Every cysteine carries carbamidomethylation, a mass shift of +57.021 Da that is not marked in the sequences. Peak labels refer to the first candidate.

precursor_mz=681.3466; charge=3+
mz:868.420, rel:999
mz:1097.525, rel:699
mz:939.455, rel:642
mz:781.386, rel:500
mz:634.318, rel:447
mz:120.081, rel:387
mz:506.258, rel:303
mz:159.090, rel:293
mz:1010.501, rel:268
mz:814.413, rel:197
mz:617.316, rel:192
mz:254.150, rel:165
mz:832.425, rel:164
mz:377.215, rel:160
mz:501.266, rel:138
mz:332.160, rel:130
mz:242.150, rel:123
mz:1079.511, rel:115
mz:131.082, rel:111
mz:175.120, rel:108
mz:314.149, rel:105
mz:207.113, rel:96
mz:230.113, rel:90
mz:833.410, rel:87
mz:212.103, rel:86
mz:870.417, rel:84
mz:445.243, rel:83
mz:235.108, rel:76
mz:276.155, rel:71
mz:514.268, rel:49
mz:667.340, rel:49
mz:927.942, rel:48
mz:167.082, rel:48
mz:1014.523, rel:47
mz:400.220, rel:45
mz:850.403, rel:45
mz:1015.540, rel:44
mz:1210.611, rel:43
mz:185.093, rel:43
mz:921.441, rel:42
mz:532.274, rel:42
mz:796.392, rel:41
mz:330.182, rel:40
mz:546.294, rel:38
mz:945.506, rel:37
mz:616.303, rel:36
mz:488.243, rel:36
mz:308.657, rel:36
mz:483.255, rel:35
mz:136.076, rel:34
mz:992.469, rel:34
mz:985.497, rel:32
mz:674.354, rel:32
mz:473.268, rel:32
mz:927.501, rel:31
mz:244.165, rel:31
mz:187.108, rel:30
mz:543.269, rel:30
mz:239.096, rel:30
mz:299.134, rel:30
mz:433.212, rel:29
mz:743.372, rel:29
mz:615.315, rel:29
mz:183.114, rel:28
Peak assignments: 175.120 (y1), 377.215 (y3), 506.258 (y4), 634.318 (y5), 781.386 (y6), 868.420 (y7), 939.455 (y8), 1010.501 (y9), 1097.525 (y10), 1210.611 (y11), 400.220 (b4), 501.266 (b5), 832.425 (b8), 945.506 (b9), 488.243 (y4-H2O), 616.303 (y5-H2O), 308.657 (y5-H2O^2), 850.403 (y7-H2O), 921.441 (y8-H2O), 1079.511 (y10-H2O), 254.150 (b3-H2O), 483.255 (b5-H2O), 667.340 (b7-H2O), 814.413 (b8-H2O), 927.501 (b9-H2O), 1014.523 (b10-H2O), 131.082 (a2), 244.165 (a3), 167.082 (int PS-H2O), 185.093 (int PS), 207.113 (int SF-CO), 212.103 (int QT-H2O), 230.113 (int QT), 235.108 (int SF), 242.150 (int LQ), 314.149 (int PSF-H2O), 332.160 (int PSF), 433.212 (int TPSF), 445.243 (int PSFI), 532.274 (int PSFIS), 120.081 (F immonium)
Putative peptide: ASLQTPSFISAASFQETTR
Assignment confidence: 99%
Other candidates: none close
PTMs: none | Chemical formula: C89H140N24O31 | Precursor mass error: +3.1 ppm | Share of listed intensity explained: 84% | Bond coverage: 12 of 18 | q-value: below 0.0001 | Species: Brucella abortus | Order not shown by the fragments: A1-Q4, P6-F8

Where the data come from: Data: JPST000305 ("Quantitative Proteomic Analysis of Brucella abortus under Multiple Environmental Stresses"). Source organism: Brucella abortus. Experimental condition: strain: 104-M; material: cells. enzyme=trypsin. Instrument for these spectra: Q Exactive.